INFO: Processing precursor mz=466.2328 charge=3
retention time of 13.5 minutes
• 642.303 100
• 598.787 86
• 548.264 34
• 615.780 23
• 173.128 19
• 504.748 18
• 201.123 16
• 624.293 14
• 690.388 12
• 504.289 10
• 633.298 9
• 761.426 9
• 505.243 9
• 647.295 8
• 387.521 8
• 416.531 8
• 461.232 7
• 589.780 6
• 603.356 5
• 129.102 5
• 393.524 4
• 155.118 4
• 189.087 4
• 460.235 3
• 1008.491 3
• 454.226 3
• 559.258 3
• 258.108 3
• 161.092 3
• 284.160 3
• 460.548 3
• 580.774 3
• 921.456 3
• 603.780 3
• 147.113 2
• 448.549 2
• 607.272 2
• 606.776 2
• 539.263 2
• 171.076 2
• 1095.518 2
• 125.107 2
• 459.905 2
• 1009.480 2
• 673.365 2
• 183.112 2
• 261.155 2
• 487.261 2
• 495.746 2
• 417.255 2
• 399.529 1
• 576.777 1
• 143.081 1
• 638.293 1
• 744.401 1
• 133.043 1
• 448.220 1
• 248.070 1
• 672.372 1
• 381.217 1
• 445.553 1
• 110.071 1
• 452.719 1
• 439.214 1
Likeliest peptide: LSTSSC[Carbamidomethyl]ASVSRNK (99%)
Elemental formula: C54H97N19O22S
Monoisotopic mass: 1395.6776 Da
Precursor error: -0.8 ppm
Matched intensity: 76%
Marked peaks: 129.102: y1-H2O | 133.043: imm. C(cam) | 147.113: y1 | 161.092: internal-ST-CO | 171.076: internal-ST-H2O | 173.128: a2 | 183.112: b2-H2O | 189.087: internal-ST | 201.123: b2 | 248.070: internal-SC[Carbamidomethyl] | 261.155: y2 | 284.160: b3-H2O | 381.217: y7++ | 399.529: y11+++ | 417.255: y3 | 452.719: y8-NH3++ | 461.232: y8++ | 487.261: y4-NH3 | 495.746: y9-H2O++ | 504.289: y4 | 504.748: y9++ | 539.263: y10-H2O++ | 548.264: y10++ | 589.780: y11-H2O++ | 598.787: y11++ | 603.356: y5 | 633.298: y12-H2O++ | 642.303: y12++ | 672.372: y6-H2O | 673.365: y6-NH3 | 690.388: y6 | 744.401: y7-NH3 | 761.426: y7 | 921.456: y8 | 1008.491: y9 | 1095.518: y10

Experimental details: The sample: run type: standard. Fragmentation by HCD. The peptides are synthetic standards.